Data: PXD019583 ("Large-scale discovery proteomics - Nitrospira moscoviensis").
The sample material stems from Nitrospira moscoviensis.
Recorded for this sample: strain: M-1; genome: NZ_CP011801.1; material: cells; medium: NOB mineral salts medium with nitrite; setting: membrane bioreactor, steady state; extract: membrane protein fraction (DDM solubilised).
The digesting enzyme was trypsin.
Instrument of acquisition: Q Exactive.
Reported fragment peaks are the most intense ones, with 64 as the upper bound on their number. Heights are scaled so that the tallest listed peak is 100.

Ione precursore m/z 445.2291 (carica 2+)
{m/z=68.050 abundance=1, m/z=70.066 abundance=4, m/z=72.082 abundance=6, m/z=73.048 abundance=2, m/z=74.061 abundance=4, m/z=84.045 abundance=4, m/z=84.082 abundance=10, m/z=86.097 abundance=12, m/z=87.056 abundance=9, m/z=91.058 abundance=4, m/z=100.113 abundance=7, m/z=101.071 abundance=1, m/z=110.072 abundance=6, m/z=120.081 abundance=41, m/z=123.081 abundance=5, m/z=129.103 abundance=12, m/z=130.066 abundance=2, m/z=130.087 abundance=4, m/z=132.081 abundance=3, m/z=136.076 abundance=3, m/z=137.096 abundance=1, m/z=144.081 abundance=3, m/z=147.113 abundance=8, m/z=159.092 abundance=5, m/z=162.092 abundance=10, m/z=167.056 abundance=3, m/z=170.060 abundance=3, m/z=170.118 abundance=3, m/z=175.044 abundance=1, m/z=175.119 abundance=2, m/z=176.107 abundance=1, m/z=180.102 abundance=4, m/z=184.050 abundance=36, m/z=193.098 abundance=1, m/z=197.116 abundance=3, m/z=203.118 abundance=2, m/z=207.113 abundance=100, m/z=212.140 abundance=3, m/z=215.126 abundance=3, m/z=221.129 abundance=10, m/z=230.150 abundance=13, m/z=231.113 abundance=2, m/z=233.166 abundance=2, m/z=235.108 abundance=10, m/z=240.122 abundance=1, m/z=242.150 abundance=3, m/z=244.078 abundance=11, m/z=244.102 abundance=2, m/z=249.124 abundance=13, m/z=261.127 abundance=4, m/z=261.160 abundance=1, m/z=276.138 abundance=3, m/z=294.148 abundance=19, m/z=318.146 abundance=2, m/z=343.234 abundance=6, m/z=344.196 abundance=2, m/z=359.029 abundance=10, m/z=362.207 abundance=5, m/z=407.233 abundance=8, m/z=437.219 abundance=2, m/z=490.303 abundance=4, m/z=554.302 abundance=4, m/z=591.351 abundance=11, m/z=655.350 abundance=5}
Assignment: SFTFIM(+15.99)K, probability 99%
Elemental formula: C42H64N8O11S; Precursor error: +2.4 ppm; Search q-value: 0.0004; Taxon: Nitrospira moscoviensis; Precursor neutral mass: 888.444 Da
Peak identities: 147.11 -> y1, 294.15 -> y2, 407.23 -> y3, 554.30 -> y4, 655.35 -> y5, 235.11 -> b2, 129.10 -> y1-H2O, 130.09 -> y1-NH3, 230.15 -> y2-CH4SO, 276.14 -> y2-H2O, 343.23 -> y3-CH4SO, 490.30 -> y4-CH4SO, 591.35 -> y5-CH4SO, 318.15 -> b3-H2O, 207.11 -> a2, 221.13 -> internal-FT-CO, 231.11 -> internal-FT-H2O, 233.17 -> internal-FI-CO, 249.12 -> internal-FT, 261.13 -> internal-IM(+15.99), 261.16 -> internal-FI, 344.20 -> internal-TFI-H2O, 362.21 -> internal-TFI, 74.06 -> immonium T, 84.08 -> immonium K-NH3, 86.10 -> immonium L/I, 120.08 -> immonium F